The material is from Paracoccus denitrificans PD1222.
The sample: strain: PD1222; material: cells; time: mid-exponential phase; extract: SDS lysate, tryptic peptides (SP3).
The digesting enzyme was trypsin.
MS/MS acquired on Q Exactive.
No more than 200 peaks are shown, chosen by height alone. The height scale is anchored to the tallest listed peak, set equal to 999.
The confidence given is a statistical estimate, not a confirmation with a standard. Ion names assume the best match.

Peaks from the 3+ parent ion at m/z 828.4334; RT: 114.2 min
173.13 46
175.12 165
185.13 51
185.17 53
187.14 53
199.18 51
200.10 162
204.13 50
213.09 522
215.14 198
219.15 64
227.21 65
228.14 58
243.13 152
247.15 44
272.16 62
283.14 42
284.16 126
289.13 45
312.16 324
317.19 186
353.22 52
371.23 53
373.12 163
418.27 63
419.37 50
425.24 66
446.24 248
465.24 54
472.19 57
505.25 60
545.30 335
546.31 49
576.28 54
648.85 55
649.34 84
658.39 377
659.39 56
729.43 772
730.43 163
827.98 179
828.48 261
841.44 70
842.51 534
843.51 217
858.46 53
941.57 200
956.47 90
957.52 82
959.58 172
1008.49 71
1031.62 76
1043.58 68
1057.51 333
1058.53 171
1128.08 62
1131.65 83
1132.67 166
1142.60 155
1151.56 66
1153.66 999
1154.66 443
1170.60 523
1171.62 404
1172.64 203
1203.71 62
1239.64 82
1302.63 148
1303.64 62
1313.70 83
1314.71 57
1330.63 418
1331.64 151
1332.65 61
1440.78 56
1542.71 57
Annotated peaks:
| m/z | ion |
|---|---|
| 175.12 | y1 +R |
| 317.19 | y3 +AA |
| 446.24 | y4 +E |
| 545.30 | y5 +V |
| 658.39 | y6 +L |
| 729.43 | y7 +A |
| 842.51 | y8 +I |
| 941.57 | y9 +V |
| 1153.66 | y11 +PD |
| 1313.70 | y12 +C(cam) |
| 243.13 | b2 +LE |
| 841.44 | b7 |
| 956.47 | b8 +D |
| 1057.51 | b9 +T |
| 1170.60 | b10 +L |
| 1330.63 | b11 +C(cam) |
| 1542.71 | b13 +PD |
| 215.14 | a2 |
| 1142.60 | a10 |
| 1302.63 | a11 |
| 185.13 | IA internal |
| 213.09 | PD internal |
| 312.16 | PDV internal |
| 373.12 | C(cam)PD internal |
| 425.24 | PDVI internal |
| 472.19 | C(cam)PDV internal |
| 546.31 | y5 iso1 |
| 659.39 | y6 iso1 |
| 730.43 | y7 iso1 |
| 843.51 | y8 iso1 |
| 1154.66 | y11 iso1 |
| 1303.64 | a11 iso1 |
| 1314.71 | y12 iso1 |
| 1331.64 | b11 iso1 |
| 1332.65 | b11 iso2 |
Match: LEVIRDDDTLC(cam)PDVIALVEAAR (almost certain)
Modifications: carbamidomethylation on C11; Formula: C106H179N29O37S; Calculated monoisotopic mass: 2482.2737 Da; Error: +1.9 ppm; Matched intensity: 69%; Cleavages seen: 14 of 21; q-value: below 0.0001; Neutral mass: 2482.278 Da; Residues the ladder does not order: L1-E2, V3-D7, P12-D13